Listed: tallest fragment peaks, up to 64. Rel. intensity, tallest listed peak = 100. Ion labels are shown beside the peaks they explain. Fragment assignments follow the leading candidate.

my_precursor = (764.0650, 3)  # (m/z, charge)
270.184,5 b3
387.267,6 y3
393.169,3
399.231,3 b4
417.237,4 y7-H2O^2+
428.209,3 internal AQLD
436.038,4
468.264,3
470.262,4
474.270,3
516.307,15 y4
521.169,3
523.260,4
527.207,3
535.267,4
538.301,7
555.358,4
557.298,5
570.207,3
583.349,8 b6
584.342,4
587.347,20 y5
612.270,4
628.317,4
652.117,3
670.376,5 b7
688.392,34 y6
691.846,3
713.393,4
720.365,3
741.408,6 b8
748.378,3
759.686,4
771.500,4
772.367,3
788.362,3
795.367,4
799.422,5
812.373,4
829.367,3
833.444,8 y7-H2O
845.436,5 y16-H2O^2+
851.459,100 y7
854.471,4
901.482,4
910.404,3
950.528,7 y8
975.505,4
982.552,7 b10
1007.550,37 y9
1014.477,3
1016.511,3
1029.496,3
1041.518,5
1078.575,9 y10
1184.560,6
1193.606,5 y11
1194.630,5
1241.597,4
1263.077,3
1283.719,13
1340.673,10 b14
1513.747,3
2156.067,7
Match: GVLELASAQLDDAGVYTAEVIR
Confidence: confident, 98%
Modified residues: none
Elemental formula: C100H164N26O35
Monoisotopic mass: 2289.1852 Da
Share of listed intensity explained: 62%
Bonds covered: 15 of 21
Observed mass: 2289.173 Da

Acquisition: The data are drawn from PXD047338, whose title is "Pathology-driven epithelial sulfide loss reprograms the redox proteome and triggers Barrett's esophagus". Sample: Homo sapiens. The sample: material: esophageal biopsy. Digestion: trypsin. The spectra were recorded on timsTOF Pro 2.